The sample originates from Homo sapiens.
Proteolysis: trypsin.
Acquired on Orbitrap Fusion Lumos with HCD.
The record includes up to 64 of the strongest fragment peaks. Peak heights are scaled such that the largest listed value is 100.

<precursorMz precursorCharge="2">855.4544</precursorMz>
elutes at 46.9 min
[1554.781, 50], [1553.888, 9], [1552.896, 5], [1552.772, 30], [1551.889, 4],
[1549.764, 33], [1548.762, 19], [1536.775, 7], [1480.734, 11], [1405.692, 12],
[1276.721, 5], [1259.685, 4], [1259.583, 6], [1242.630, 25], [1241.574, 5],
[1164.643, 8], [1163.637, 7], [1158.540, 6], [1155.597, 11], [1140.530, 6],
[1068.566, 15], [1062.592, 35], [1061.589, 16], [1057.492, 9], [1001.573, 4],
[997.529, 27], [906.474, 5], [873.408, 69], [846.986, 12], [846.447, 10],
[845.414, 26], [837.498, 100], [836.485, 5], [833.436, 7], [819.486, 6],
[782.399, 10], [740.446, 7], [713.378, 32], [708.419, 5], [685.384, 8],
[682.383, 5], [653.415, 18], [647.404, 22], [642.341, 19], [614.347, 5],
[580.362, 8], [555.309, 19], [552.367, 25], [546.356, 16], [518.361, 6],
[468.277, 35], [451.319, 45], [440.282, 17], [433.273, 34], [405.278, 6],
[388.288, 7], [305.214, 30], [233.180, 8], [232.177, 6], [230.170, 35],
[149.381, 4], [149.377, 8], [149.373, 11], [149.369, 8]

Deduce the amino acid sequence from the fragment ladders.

Converting the precursor at m/z 855.4544 (2+) to neutral mass gives 1708.894 Da.

In the y series, reading runs from the C-terminus and begins at water plus a proton (19.018):
y1 451.319: +432.301 = K(+304.21)
y2 552.367: +101.048 = T
y3 653.415: +101.048 = T
y4 740.446: +87.031 = S
y5 837.498: +97.052 = P
y6 997.529: +160.031 = C(+57.02)
y7 1068.566: +71.037 = A
y8 1155.597: +87.031 = S
y9 1242.630: +87.033 = S
From the last y ion up to MH+: 467.27 = Y with the terminal +304.21

Reading the b ions from the N-terminus, with a proton (1.007) as the start:
b1 468.277: +467.270 = Y with the terminal +304.21
b2 555.309: +87.032 = S
b3 642.341: +87.032 = S
b4 713.378: +71.037 = A
b5 873.408: +160.030 = C(+57.02)
b7 1057.492: +184.084 = a gap that could be P + S
b8 1158.540: +101.048 = T
b9 1259.583: +101.043 = T
Gap from the last b ion to MH+ - H2O: 432.31 = K(+304.21)

The peptide in the match is [TMTpro]-YSSAC[Carbamidomethyl]PSTTK[TMTpro], at 1708.895 Da by calculation.

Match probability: 99%
Fragment matches: 451.319 (y1 +K[TMTpro]); 552.367 (y2 +T); 653.415 (y3 +T); 740.446 (y4 +S); 837.498 (y5 +P); 997.529 (y6 +C[Carbamidomethyl]); 1068.566 (y7 +A); 1155.597 (y8 +S); 1242.630 (y9 +S); 468.277 (b1 +[TMTpro]-Y); 555.309 (b2 +S); 642.341 (b3 +S); 713.378 (b4 +A); 873.408 (b5 +C[Carbamidomethyl]); 1057.492 (b7 +PS); 1158.540 (b8 +T); 1259.583 (b9 +T); 819.486 (y5-H2O); 1140.530 (b8-H2O); 1241.574 (b9-H2O); 440.282 (a1); 614.347 (a3); 685.384 (a4); 845.414 (a5); 846.447 (p-H2O 2+); 305.214 (cleaved tag)